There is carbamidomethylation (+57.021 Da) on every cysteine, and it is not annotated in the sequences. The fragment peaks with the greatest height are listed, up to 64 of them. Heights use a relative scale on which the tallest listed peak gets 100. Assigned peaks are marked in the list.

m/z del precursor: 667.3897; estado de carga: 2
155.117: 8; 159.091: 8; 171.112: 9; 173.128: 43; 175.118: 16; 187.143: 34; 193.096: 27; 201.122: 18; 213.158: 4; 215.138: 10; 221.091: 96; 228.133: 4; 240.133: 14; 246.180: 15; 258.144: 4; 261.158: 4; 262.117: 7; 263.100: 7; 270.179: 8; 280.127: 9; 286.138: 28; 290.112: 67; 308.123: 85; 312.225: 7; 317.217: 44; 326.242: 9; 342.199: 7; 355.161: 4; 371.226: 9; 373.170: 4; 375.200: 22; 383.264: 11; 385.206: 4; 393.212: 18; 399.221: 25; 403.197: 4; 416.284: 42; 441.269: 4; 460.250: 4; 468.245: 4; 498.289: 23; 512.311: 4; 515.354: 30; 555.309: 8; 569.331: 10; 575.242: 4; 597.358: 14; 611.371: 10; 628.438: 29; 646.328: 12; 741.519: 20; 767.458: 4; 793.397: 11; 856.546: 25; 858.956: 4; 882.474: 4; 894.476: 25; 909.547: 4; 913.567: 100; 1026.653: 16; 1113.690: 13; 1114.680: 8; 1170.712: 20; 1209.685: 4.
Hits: no confident match

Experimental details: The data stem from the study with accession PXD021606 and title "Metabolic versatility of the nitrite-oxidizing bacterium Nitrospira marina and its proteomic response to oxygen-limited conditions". The sample was sourced from Nitrospira marina Nb-295. Recorded for this sample: strain: Nb-295; material: cells. Protein digestion was performed with trypsin. Source instrument: Q Exactive.